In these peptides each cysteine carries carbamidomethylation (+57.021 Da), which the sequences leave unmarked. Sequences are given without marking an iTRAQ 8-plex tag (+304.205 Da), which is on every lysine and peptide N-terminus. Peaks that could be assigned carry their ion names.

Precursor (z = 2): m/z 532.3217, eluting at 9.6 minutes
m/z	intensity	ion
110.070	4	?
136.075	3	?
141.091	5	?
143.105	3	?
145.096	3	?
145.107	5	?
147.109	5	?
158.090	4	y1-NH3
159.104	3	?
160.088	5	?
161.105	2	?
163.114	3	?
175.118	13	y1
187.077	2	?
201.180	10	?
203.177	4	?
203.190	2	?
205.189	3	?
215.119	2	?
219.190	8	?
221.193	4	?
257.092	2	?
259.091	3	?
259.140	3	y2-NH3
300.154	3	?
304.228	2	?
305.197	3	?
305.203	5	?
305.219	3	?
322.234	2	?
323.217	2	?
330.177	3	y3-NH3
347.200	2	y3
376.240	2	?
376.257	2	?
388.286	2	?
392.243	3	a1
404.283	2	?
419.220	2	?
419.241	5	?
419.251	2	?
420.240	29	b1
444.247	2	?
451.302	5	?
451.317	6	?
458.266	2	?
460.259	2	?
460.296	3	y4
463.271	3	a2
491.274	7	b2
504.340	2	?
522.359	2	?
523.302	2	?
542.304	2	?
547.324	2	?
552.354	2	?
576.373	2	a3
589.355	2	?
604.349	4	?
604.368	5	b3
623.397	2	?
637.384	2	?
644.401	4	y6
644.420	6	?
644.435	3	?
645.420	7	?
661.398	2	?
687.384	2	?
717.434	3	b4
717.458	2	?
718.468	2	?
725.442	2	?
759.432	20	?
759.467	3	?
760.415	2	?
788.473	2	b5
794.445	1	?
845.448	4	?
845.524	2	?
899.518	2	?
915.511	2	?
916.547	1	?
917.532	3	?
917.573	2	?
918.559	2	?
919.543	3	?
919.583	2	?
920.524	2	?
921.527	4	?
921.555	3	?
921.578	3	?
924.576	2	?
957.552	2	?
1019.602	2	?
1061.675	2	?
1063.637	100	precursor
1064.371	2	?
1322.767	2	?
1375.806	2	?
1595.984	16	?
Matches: {"DALIATR": "very strong, 99%"}
Modifications: only the fixed ones; Formula: C39[13C]7H82N13[15N]O14; Matched intensity: 41%; Species: Arachis hypogaea; Measured neutral mass: 1062.629 Da

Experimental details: Sample source (organism): Arachis hypogaea. Sample conditions: run type: fraction series; material: shell; extract: high-pH reversed-phase peptide fraction; itraq channels: mixed treatment conditions. The digestion used trypsin. Spectrometer: TripleTOF 5600.